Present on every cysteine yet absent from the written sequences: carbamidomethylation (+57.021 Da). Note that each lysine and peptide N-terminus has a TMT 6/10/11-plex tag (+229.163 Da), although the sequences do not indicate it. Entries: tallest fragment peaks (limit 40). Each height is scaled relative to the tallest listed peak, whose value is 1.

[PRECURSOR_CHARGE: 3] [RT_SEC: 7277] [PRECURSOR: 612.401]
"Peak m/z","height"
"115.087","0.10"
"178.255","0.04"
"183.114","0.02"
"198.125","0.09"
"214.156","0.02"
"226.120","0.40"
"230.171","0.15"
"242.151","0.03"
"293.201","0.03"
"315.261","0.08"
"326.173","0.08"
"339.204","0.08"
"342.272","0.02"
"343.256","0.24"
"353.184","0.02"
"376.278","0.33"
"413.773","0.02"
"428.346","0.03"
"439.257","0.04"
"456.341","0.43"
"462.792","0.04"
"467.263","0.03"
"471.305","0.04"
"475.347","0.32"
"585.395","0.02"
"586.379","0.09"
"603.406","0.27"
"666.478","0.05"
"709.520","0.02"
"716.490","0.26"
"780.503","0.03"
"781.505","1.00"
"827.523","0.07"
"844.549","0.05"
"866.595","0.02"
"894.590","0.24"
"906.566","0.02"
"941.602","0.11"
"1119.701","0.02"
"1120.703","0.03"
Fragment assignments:
376.28	y1
475.35	y2
603.41	y3
716.49	y4
844.55	y5
941.60	y6
471.31	y6^2+
343.26	b1
456.34	b2
666.48	b4
781.51	b5
894.59	b6
1119.70	b8
585.40	y3-H2O
586.38	y3-NH3
827.52	y5-NH3
462.79	y6-NH3^2+
315.26	a1
428.35	a2
866.60	a6
198.13	int PQ-CO
214.16	int QL-CO
226.12	int PQ
242.15	int QL
326.17	int PLD
339.20	int IPQ
439.26	int LPLD
467.26	int PQLQ
230.17	tag ion
1120.70	b8 13C
Match: ILPLDIPQLQVK (confidence 99%)
Modifications: only the fixed ones | Bond coverage: 10 of 11 | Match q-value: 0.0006 | Protein match: UDP-N-acetylmuramoyl-L-alanyl-D-glutamate--2,6-diaminopimelate ligase (murE, B8FT61) | Protein positions: 76-87 | Neutral mass: 1834.181 Da

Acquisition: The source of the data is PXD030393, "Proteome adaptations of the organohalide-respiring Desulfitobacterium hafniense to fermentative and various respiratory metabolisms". The biological source of the sample is Desulfitobacterium hafniense DCB-2. Experimental condition: strain: DCB-2; material: cells; extract: OFF-Gel peptide fraction; fraction: 06. Proteins were proteolysed with trypsin. MS2 spectra: HCD, acquired on Orbitrap Fusion Lumos.